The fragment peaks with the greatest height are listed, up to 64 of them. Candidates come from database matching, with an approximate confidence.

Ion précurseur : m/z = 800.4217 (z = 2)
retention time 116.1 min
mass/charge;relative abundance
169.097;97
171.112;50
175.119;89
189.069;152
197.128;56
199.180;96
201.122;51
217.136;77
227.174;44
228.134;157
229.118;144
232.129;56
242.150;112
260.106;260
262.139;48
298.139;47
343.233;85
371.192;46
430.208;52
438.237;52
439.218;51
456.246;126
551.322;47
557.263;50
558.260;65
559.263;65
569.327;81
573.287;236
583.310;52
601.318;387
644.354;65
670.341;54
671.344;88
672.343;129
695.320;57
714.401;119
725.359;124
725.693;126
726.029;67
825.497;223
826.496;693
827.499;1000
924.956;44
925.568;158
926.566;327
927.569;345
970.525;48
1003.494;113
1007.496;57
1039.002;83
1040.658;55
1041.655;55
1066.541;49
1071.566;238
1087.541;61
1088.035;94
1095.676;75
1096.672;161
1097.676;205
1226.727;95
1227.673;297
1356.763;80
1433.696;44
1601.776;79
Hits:
1. GMALGVTQQLPIEDK (confidence 0.99)
Mods: none | Chemical formula: C69H118N18O23S | Share of listed intensity explained: 16% | Protein match: ATP-dependent zinc metalloprotease FtsH (ftsH, O67077) | Protein positions: 444-458 | Organism: Aquifex aeolicus | Observed mass: 1598.829 Da
Ion assignments:
262.139 → y2
601.318 → y5
714.401 → y6
970.525 → y8
1071.566 → y9
189.069 → b2
260.106 → b3
430.208 → b5
583.310 → y5-H2O

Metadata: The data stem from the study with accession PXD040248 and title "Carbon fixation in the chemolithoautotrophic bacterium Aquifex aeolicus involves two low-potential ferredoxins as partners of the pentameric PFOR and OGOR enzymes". Source species: Aquifex aeolicus. Proteins were digested with trypsin. The instrument in this experiment was Q Exactive; ions were fragmented by HCD.